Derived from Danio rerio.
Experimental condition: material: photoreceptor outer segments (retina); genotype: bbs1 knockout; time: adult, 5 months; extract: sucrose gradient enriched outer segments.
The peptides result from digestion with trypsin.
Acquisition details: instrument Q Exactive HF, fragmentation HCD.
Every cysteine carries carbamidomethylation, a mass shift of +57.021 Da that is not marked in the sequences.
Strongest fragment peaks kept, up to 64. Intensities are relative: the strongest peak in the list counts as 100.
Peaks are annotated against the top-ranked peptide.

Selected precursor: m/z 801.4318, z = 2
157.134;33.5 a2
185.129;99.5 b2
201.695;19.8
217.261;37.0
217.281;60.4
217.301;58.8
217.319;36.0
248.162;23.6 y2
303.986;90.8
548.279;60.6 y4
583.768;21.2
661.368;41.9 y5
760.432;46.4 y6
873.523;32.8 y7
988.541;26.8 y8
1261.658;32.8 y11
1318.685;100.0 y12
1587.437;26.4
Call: IAVGSDADIVIWNTK, 99%
Modifications: none
Calculated monoisotopic mass: 1600.8461 Da
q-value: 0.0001
Protein: Dihydropyrimidinase-related protein 4 isoform X1 (dpysl4, A0A8M9Q8F2)
Observed mass: 1600.849 Da